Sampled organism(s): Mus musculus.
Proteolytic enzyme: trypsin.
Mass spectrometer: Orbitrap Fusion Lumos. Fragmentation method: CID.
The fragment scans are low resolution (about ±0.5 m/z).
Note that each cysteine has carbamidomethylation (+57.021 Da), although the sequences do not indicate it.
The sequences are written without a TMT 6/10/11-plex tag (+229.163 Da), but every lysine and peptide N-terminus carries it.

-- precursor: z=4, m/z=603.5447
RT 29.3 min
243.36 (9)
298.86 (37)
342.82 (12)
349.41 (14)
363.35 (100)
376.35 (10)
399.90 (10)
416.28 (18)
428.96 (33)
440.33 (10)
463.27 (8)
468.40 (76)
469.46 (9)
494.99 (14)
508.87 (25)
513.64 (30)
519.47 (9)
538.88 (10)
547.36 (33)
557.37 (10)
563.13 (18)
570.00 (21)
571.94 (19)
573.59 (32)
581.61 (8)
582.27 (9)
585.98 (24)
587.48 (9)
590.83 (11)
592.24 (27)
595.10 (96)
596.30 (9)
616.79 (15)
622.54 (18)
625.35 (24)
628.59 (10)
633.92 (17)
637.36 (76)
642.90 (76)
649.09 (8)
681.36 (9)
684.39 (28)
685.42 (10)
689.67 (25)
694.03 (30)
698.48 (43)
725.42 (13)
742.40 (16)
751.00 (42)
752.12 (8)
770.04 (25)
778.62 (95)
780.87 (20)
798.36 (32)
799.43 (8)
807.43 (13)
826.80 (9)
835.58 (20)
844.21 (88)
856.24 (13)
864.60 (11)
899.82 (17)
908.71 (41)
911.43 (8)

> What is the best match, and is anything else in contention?
  THQEMCEQLNINHMIQR, almost certain

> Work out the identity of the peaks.
b3(2+): 298.86
y5(2+) or y8(3+): 342.82
b4(2+): 363.35
y6(2+): 399.90
y3: 416.28
b5(2+): 428.96
a2: 440.33
b2: 468.40
b2+i: 469.46
b6(2+): 508.87
y4: 547.36
y9(2+): 570.00
b7(2+): 573.59
y10(2+): 633.92
b8(2+): 637.36
y5: 684.39
y5+i: 685.42
b9(2+): 694.03
y11(2+): 698.48
b4: 725.42
b10(2+): 751.00
y12(2+): 778.62
y6: 798.36
y6+i: 799.43
b11(2+): 807.43
y13(2+): 844.21
b12(2+): 864.60
y14(2+): 908.71
y7: 911.43

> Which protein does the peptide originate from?
Ubiquitin conjugation factor E4 A (Ube4a, E9Q735), residues 74 to 90.

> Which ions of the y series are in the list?
y3, y4, y5, y6, y7, y9, y10, y11, y12, y13 and y14.